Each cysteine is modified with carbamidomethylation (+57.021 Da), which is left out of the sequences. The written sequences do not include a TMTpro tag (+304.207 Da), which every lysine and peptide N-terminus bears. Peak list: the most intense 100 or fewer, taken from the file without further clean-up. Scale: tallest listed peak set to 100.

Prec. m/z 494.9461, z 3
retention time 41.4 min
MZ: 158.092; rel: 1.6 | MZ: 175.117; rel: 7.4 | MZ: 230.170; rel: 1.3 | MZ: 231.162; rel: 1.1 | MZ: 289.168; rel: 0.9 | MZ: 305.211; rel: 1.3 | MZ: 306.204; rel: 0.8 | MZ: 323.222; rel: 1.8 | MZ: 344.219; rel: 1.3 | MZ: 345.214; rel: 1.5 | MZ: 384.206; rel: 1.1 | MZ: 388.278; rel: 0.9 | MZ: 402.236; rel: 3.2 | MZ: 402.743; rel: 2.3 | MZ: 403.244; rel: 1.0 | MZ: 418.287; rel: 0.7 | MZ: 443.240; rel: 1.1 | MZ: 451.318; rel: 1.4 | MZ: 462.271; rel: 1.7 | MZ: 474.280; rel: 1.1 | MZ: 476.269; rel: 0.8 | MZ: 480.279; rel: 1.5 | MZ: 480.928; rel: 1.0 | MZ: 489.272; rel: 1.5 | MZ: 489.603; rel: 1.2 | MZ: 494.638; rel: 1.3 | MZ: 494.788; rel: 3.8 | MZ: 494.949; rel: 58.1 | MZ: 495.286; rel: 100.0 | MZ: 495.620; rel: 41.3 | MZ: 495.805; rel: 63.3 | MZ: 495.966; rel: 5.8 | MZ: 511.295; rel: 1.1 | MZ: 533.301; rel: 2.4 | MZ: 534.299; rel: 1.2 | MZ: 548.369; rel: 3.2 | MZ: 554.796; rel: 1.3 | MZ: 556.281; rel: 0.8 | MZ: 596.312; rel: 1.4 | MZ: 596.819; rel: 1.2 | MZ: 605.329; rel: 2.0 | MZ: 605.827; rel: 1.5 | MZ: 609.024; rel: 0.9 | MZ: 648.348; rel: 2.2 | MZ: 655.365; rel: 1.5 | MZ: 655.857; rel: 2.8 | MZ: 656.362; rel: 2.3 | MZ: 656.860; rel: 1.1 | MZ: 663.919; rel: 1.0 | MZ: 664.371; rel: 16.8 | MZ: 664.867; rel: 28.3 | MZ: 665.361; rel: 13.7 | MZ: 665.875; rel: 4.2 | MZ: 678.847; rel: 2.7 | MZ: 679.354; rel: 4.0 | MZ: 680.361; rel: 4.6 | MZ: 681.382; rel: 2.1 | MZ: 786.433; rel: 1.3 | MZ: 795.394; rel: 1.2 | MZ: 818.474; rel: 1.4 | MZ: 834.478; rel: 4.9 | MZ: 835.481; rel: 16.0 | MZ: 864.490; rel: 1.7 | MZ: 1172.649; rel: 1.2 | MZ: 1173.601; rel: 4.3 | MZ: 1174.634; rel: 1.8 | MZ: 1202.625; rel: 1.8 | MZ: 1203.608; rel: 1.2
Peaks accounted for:
175.117	y1
462.271	y4
533.301	y5
680.361	y6
795.394	y7
231.162	b1^2
402.236	b4^2
511.295	b6^2
554.796	b7^2
605.329	b8^2
158.092	y1-NH3
786.433	b4-NH3
596.312	b8-H2O^2
489.272	precursor-NH3^3
494.949	precursor^3
305.211	cleaved tag
489.603	precursor-NH3^3+i
495.286	precursor^3+i
495.620	precursor^3+2i
534.299	y5+i
596.819	b8-H2O^2+i
605.827	b8^2+i
Proposed peptides: {"RLNDFASTVR": "99%"}
Modifications: only the fixed ones | Molecular formula: C58[13C]7H108N18[15N]2O19 | Precursor error: -7.4 ppm | Backbone bonds with an ion: 8 of 9 | Protein match: Cytochrome c oxidase subunit 5A, mitochondrial (COX5A, P20674) | Measured neutral mass: 1481.816 Da | Order not fixed by the main ion series: L2-N3

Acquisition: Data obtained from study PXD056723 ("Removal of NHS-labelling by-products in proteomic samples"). Species in the dataset: Homo sapiens and Bos taurus. Recorded for this sample: strain: Expi293; material: cell line tryptic peptides; treatment: Tris quench. Digestion enzyme: trypsin. Instrument and fragmentation method: Orbitrap Ascend, HCD.